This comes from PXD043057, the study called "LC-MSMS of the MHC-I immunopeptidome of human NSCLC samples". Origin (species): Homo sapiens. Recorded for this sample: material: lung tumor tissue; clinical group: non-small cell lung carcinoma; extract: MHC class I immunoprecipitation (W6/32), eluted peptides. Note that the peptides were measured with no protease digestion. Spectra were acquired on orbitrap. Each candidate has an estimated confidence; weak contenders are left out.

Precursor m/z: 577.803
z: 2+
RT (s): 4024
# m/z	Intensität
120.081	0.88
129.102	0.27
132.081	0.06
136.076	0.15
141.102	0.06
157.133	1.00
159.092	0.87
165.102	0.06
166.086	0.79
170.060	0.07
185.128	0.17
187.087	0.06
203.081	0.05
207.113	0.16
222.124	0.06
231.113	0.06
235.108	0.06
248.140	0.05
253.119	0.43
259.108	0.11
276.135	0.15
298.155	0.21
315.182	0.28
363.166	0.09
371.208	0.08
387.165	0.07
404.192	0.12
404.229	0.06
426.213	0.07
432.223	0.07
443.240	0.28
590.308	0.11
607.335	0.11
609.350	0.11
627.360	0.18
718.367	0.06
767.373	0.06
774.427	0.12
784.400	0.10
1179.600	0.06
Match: ALWKQFQSF
Chance of being right: 0.99
Next best: n/a
PTMs: none
Molecular formula: C57H79N13O13
Explained intensity: 77%
Cleavages seen: 6 of 8
Residues the ladder does not order: A1-L2, K4-Q5
Annotation:
| m/z | ion |
|---|---|
| 166.086 | y1 |
| 253.119 | y2 |
| 784.400 | y6 |
| 185.128 | b2 |
| 371.208 | b3 |
| 627.360 | b5 |
| 774.427 | b6 |
| 235.108 | y2-18 |
| 363.166 | y3-18 |
| 767.373 | y6-17 |
| 609.350 | b5-18 |
| 157.133 | a2 |
| 248.140 | internal-QF-28 |
| 276.135 | internal-QF |
| 315.182 | internal-WK |
| 404.192 | internal-QFQ |
| 404.229 | internal-KQF |
| 443.240 | internal-WKQ |
| 590.308 | internal-WKQF |
| 120.081 | imm. F |
| 159.092 | imm. W |